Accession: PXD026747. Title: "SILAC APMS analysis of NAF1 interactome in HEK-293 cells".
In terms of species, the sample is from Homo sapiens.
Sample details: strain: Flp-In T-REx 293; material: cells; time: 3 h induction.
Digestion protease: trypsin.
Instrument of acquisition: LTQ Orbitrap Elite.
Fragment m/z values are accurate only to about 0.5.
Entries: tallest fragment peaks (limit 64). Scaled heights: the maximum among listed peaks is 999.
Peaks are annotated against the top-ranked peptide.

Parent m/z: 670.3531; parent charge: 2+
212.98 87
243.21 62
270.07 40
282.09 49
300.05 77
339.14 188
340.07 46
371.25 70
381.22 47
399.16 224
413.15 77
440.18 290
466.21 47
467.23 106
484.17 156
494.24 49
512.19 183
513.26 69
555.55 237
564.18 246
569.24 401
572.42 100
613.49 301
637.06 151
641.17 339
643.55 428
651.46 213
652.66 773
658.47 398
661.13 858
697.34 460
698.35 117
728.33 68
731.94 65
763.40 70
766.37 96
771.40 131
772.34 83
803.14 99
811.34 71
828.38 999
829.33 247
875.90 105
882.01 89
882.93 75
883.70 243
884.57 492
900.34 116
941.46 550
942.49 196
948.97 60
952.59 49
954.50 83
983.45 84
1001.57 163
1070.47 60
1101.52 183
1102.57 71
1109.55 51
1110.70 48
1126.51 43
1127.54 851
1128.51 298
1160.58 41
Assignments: 828.38 [y7+], 661.13 [parent-H2O++], 1127.54 [y10+], 941.46 [y8+], 697.34 [y6+], 569.24 [y5+], 1128.51 [y10+ 13C], 440.18 [y4+], 829.33 [y7+ 13C], 564.18 [y10++], 399.16 [b4+], 942.49 [y8+ 13C], 339.14 [y3+], 512.19 [b5+], 1001.57 [b9+], 771.40 [b7+], 698.35 [y6+ 13C], 900.34 [b8+], 983.45 [b9-H2O+], 772.34 [b7+ 13C], 811.34 [y7-NH3+], 371.25 [a4+], 513.26 [b5+ 13C], 1070.47 [y9+], 1109.55 [y10-H2O+], 282.09 [y2+], 494.24 [b5-H2O+], 381.22 [b4-H2O+], 270.07 [b3+]
Interpretation: LVGEIMQETGTR[+6.0201]
How sure: 0.99
Modified residues: a heavy SILAC label on R12
Elemental formula: C49[13C]6H96N16O20S
Theoretical neutral mass: 1338.6909 Da
Mass error: +0.6 ppm
Matched intensity: 56%
Bonds covered: 9 of 11
Observed mass: 1338.692 Da